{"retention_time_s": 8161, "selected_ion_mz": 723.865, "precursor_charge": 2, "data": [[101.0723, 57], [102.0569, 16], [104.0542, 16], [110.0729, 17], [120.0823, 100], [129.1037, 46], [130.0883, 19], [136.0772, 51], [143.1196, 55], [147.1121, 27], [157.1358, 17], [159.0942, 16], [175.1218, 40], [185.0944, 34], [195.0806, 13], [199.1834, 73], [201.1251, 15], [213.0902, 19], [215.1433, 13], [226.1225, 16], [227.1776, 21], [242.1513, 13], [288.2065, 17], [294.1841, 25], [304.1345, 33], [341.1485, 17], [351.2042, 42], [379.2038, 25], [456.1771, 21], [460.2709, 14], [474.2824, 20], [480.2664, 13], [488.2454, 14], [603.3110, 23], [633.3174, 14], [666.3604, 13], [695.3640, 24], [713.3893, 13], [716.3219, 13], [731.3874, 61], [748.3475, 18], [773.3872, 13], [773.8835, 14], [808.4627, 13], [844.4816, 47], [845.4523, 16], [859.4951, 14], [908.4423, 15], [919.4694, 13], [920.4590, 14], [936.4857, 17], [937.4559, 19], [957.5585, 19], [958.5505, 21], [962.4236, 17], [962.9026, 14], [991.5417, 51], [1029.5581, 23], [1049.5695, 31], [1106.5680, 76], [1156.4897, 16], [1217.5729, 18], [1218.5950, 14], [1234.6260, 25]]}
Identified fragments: 175.1218 (y1 +R), 288.2065 (y2 +L), 474.2824 (y3 +W), 731.3874 (y5 +QE), 844.4816 (y6 +I), 991.5417 (y7 +F), 1106.5680 (y8 +D), 1234.6260 (y9 +Q), 213.0902 (b2 +DP), 341.1485 (b3 +Q), 456.1771 (b4 +D), 716.3219 (b6 +FI), 713.3893 (y5-H2O), 1217.5729 (y9-NH3), 195.0806 (b2-H2O), 185.0944 (a2), 101.0723 (immonium Q), 102.0569 (immonium E), 120.0823 (immonium F), 159.0942 (immonium W)
Match: DPQDFIQEWLR
Confidence in the match: 99%
Modified residues: none
Chemical formula: C66H95N17O20
Intensity explained: 41%
Bonds covered: 8 of 10
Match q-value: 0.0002
Source protein: SWI/SNF-related matrix-associated actin-dependent regulator of chromatin subfamily D member 2 (SMARCD2, Q92925)
Location: 463-473
Termini: one end was not made by the enzyme

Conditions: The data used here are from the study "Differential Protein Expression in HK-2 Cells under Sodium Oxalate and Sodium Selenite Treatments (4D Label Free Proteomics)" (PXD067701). Species of origin: Homo sapiens. The sample: strain: HK-2; material: cells; treatment: sodium oxalate. The proteins were cleaved with trypsin. MS instrument: Q Exactive | fragmentation: HCD.